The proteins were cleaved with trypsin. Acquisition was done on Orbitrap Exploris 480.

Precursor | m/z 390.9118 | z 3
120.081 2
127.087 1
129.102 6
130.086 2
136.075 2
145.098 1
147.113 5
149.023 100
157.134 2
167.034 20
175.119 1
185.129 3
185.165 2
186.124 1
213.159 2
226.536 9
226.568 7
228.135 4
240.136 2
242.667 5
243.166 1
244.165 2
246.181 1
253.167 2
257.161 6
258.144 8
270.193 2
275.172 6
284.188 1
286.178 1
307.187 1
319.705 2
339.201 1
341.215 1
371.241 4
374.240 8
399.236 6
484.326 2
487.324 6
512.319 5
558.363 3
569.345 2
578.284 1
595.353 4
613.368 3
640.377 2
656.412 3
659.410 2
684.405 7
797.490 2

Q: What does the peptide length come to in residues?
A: The peptide is 10 residues long.

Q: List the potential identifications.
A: IRELTALVQK, almost certain

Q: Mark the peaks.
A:
- y1, 147.113
- y2, 275.172
- y3, 374.240
- y4, 487.324
- y4(2+), 244.165
- y5, 558.363
- y6, 659.410
- b2, 270.193
- b3, 399.236
- b4, 512.319
- b5, 613.368
- b5(2+), 307.187
- b6, 684.405
- b7, 797.490
- y1-18, 129.102
- y1-17, 130.086
- y2-18, 257.161
- y2-17, 258.144
- b2-17, 253.167
- b2-17(2+), 127.087
- b5-18, 595.353
- a3, 371.241
- a4, 484.326
- a6, 656.412
- internal-LTA, 286.178

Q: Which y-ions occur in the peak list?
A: y1, y2, y3, y4, y5 and y6.

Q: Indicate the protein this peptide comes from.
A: 40S ribosomal protein S3 (DAEQUDRAFT_659328, A0A165UB57, Daedalea quercina), residues 66 to 75 (shared; other genes: 1).

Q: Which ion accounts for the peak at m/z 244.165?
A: m/z: 244.165 | Ion: y4(2+) | Description: the last 4 residues (LVQK), charge 2+